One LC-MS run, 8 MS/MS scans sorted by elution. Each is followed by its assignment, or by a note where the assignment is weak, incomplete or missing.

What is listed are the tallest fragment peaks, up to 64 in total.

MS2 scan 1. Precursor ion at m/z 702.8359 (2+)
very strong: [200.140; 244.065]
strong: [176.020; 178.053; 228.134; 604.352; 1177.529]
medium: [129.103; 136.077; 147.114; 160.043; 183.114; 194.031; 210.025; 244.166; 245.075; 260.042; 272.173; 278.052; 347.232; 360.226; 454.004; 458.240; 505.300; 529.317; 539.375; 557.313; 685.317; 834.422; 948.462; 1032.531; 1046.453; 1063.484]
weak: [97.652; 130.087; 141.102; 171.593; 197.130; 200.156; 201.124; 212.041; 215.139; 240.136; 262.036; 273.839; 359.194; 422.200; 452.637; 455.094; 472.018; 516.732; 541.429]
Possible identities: {"NINDNN(+0.98)DVSASLK": 0.90}
Bonds covered: 7 of 12
Assigned peaks: 147.114: y1+; 347.232: y3+; 505.300: y5+; 834.422: y8+; 948.462: y9+; 1063.484: y10+; 1177.529: y11+; 228.134: b2+; 129.103: y1-H2O+; 130.087: y1-NH3+; 1046.453: y10-NH3+; 200.140: a2+; 359.194: int SASL

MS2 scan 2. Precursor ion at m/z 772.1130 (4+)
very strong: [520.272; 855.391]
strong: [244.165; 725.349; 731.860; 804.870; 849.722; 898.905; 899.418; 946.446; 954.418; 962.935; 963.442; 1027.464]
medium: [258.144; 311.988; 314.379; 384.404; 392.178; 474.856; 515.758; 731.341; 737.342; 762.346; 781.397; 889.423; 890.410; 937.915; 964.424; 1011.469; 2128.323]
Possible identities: {"KEYVPLDNAEQSTSSSQETKETEEEPK isolated at M+2": 0.90}
Bonds covered: 8 of 26
Assigned peaks: 244.165: y2+; 804.870: y14++; 855.391: y15++; 898.905: y16++; 962.935: y17++; 1027.464: y18++; 258.144: b2+; 520.272: b4+; 515.758: b9++; 954.418: y17-NH3++; 963.442: y17++ 13C

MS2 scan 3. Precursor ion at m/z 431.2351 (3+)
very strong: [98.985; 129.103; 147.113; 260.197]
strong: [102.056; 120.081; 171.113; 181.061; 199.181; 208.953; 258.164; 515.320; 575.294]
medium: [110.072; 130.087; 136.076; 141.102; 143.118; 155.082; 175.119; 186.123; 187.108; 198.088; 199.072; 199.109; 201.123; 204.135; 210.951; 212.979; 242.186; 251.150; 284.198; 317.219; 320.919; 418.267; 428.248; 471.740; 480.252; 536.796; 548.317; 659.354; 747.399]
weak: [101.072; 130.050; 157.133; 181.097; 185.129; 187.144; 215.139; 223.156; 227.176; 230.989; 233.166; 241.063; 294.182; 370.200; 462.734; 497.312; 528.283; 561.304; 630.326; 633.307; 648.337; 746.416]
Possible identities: {"K(+57.02)FLDSEPTIGK": 0.45, "(+57.02)-KFLDSEPTIGK": 0.25, "KFLD(+57.02)SEPTIGK": 0.15}
Positional isomers that this scan does not fully resolve.
Assigned peaks under the best match: 147.113: y1+; 204.135: y2+; 317.219: y3+; 418.267: y4+; 515.320: y5+; 258.164: y5++; 480.252: y9++; 561.304: b4+; 648.337: b5+; 129.103: y1-H2O+; 130.087: y1-NH3+; 186.123: y2-H2O+; 187.108: y2-NH3+; 201.123: y4-NH3++; 497.312: y5-H2O+; 471.740: y9-NH3++; 630.326: b5-H2O+; 102.056: imm. E; 120.081: imm. F

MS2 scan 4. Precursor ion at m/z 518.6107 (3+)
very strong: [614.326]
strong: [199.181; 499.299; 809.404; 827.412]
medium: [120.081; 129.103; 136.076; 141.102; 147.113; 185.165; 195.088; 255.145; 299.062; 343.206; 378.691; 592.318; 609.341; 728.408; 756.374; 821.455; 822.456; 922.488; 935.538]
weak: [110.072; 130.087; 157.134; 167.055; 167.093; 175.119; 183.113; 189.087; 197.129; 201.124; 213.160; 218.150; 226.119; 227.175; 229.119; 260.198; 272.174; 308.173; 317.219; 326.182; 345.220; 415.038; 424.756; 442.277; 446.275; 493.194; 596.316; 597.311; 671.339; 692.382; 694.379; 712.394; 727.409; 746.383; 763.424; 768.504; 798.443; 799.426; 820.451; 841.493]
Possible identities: {"(+57.02)-KIFYM(+15.99)AIDGVAPR": 0.25, "K(+57.02)IFYM(+15.99)AIDGVAPR": 0.20}
Positional isomers that this scan does not fully resolve.
Assigned peaks under the best match: 175.119: y1+; 272.174: y2+; 343.206: y3+; 442.277: y4+; 499.299: y5+; 614.326: y6+; 727.409: y7+; 798.443: y8+; 446.275: b3+; 609.341: b4+; 756.374: b5+; 378.691: b5++; 827.412: b6+; 255.145: y2-NH3+; 326.182: y3-NH3+; 596.316: y6-H2O+; 141.102: b2-H2O++; 592.318: b4-NH3+; 809.404: b6-H2O+; 922.488: b7-H2O+; 201.124: int ID-CO; 229.119: int ID; 120.081: imm. F; 136.076: imm. Y

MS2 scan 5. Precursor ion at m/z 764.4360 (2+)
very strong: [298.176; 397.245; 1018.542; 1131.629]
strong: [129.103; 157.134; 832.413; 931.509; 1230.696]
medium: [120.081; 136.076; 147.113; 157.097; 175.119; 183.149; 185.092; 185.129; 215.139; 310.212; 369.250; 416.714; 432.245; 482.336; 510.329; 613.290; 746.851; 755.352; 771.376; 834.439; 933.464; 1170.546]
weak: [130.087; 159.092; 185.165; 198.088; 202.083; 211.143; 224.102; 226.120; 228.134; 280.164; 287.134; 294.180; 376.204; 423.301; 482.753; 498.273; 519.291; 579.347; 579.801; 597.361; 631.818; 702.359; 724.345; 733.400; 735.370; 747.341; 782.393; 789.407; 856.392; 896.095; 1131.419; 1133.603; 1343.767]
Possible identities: {"SPIVISPTTTVGEVK": 0.99}
Bonds covered: 7 of 14 | Specificity: one end was not made by the enzyme
Assigned peaks: 147.113: y1+; 432.245: y4+; 931.509: y9+; 1018.542: y10+; 1131.629: y11+; 1230.696: y12+; 1343.767: y13+; 185.092: b2+; 298.176: b3+; 397.245: b4+; 510.329: b5+; 597.361: b6+; 129.103: y1-H2O+; 130.087: y1-NH3+; 280.164: b3-H2O+; 579.347: b6-H2O+; 157.097: a2+; 369.250: a4+; 482.336: a5+; 183.149: int PI-CO; 211.143: int PI; 310.212: int PIV

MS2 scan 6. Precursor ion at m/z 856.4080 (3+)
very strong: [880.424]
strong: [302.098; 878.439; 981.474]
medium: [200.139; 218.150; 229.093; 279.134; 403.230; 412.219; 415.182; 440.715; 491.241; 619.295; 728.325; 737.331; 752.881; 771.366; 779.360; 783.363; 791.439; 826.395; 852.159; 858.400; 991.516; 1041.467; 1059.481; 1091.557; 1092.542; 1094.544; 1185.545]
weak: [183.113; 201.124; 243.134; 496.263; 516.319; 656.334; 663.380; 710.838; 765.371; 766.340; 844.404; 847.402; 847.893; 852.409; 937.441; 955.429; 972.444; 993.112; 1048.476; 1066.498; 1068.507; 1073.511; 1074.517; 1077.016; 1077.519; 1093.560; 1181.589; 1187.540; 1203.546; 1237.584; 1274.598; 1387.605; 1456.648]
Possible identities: {"GDEIPKGEPFDSNSITPGTEFMAK": 0.90}
Bonds covered: 11 of 23 | Specificity: one end was not made by the enzyme
Assigned peaks: 218.150: y2+; 496.263: y4+; 783.363: y7+; 880.424: y8+; 440.715: y8++; 981.474: y9+; 491.241: y9++; 1094.544: y10+; 1181.589: y11+; 1077.016: y20++; 302.098: b3+; 415.182: b4+; 826.395: b8+; 1185.545: b11+; 737.331: b14++; 844.404: b16++; 200.139: y2-H2O+; 201.124: y2-NH3+; 765.371: y7-H2O+; 766.340: y7-NH3+; 1077.519: y10-NH3+; 955.429: y18-H2O++; 1068.507: y20-NH3++; 728.325: b14-H2O++; 243.134: int EI; 412.219: int PKGE

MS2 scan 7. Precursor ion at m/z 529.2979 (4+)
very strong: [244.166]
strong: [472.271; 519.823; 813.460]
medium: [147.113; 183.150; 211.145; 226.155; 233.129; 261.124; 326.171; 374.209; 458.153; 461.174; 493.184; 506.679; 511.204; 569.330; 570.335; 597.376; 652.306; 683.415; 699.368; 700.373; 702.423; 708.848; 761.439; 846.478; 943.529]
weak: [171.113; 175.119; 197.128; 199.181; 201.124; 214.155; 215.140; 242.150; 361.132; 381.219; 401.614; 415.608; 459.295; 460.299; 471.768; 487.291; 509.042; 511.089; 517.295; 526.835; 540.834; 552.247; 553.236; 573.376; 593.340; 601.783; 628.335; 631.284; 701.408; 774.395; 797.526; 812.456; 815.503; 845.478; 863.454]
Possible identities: {"KLIGSIK(+57.02)PWLM(+15.99)EQLQEK": 0.20, "K(+57.02)LIGSIKPWLM(+15.99)EQLQEK": 0.15}
Positional isomers that this scan does not fully resolve.
Assigned peaks under the best match: 147.113: y1+; 517.295: y4+; 774.395: y6+; 797.526: b7+; 540.834: b9++; 597.376: b10++; 628.335: y5-NH3+

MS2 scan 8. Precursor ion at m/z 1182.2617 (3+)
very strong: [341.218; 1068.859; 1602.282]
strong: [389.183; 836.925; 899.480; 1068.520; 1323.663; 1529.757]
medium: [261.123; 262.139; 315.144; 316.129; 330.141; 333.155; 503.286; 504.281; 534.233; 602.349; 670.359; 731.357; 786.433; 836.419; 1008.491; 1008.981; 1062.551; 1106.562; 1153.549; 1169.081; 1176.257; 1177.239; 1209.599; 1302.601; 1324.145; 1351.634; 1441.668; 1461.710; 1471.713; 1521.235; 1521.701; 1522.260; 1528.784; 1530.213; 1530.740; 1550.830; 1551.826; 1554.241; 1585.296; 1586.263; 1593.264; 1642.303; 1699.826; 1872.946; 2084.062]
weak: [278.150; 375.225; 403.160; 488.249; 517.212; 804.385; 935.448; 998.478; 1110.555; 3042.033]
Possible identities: {"NLIPPAFRPLMYDEQSPIHDFYPAEVQLDK isolated at M+1": 0.90}
Bonds covered: 12 of 29
Assigned peaks: 262.139: y2+; 375.225: y3+; 503.286: y4+; 602.349: y5+; 899.480: y8+; 1062.551: y9+; 1209.599: y10+; 1461.710: y12+; 731.357: y12++; 836.419: y14++; 1008.491: y17++; 1602.282: y27++; 1068.520: y27+++; 341.218: b3+; 1528.784: b13+; 1872.946: b16+; 1110.555: b19++; 1471.713: b25++; 1521.235: b26++; 1585.296: b27++; 935.448: y16-NH3++; 1593.264: y27-H2O++; 1176.257: precursor-NH3+++; 836.925: y14++ 13C; 1068.859: y27+++ 13C

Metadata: Origin (species): Saccharomyces cerevisiae. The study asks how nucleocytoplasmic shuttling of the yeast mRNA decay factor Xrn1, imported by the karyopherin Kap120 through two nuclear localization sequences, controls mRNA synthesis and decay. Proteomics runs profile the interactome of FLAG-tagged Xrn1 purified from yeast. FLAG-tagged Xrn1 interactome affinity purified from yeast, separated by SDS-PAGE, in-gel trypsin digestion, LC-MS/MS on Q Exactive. Conditions of this sample: treatment: anti-FLAG pull-down (bait Xrn1-FLAG); extract: SDS-PAGE in-gel tryptic digest. Proteolysis was carried out with trypsin. Fragmentation: HCD; instrument: Q Exactive.